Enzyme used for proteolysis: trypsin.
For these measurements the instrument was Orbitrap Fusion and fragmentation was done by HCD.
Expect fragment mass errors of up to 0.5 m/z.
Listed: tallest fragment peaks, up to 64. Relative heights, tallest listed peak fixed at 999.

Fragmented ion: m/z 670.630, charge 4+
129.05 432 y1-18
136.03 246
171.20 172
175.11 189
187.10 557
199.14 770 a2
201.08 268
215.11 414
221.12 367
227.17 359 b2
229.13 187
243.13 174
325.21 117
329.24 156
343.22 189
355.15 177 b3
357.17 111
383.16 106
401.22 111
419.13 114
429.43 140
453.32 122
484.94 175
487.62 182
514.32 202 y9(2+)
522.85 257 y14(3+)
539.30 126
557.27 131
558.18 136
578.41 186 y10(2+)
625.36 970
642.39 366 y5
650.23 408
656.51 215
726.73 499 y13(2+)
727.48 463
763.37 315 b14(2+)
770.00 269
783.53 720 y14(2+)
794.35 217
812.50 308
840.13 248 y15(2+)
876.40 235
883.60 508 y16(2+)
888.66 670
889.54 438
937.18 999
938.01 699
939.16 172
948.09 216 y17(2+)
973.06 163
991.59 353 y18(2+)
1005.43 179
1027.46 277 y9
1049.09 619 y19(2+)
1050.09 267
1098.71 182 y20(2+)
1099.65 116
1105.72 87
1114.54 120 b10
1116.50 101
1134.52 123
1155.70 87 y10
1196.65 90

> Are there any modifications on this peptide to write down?
No, none.

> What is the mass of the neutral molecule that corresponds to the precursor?
The expression (m/z − 1.00728) × 4 evaluates to 2678.491 Da.

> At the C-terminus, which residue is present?
K, lysine.

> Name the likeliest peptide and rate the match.
LLQEVDSESLLIALKGAEQPLREK - 99%